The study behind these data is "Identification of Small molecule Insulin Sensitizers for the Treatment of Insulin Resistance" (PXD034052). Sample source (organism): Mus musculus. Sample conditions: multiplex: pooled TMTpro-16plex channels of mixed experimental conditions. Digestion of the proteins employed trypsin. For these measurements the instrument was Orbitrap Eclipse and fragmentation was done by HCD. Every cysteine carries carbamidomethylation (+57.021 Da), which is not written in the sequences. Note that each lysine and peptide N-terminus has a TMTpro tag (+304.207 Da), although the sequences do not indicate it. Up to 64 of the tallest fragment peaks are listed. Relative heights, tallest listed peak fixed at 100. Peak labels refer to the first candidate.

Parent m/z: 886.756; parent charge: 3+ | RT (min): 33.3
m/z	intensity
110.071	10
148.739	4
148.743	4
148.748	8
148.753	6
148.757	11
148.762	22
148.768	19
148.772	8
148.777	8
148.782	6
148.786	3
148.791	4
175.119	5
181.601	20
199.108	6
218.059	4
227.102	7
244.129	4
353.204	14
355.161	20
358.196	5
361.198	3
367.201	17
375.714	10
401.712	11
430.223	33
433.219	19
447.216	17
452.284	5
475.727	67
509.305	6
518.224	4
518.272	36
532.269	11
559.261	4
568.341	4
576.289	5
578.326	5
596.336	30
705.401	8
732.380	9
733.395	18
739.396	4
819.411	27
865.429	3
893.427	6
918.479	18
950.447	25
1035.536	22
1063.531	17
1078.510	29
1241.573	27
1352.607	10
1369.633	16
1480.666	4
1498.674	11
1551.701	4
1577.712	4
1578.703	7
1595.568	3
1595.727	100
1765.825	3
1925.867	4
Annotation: y1 +R 175.12, y2 +W 361.20, y4 +NT 576.29, y6 +GV 732.38, y7 +S 819.41, y8 +V 918.48, y9 +C 1078.51, y10 +Y 1241.57, y11 +Q 1369.63, y12 +E 1498.67, y13 +P 1595.73, y15 +GI 1765.83, y16 +C 1925.87, b1 +F 452.28, b2 +G 509.31, b3 +S 596.34, b4 +H 733.40, b4^2 367.20, b5 +C 893.43, b5^2 447.22, b6 +G 950.45, b6^2 475.73, b7 +I 1063.53, b7^2 532.27, y4-17 559.26, y11-17 1352.61, y12-18 1480.67, y13-18 1577.71, y13-17 1578.70, b3-18 578.33, b4-18^2 358.20, a3 568.34, a4 705.40, a5 865.43, a7 1035.54, PE-28 internal 199.11, CG internal 218.06, PE internal 227.10, VSG internal 244.13, PEQ internal 355.16, PEQY internal 518.22, imm H 110.07
ID: FGSHCGIPEQYCVSGVNTWR [99%]
Modifications: only the fixed ones; Monoisotopic mass: 2657.2440 Da; Intensity explained: 70%; Backbone bonds with an ion: 17 of 19; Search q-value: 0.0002; Measured neutral mass: 2657.246 Da; Order not fixed by the main ion series: G15-V16, N17-T18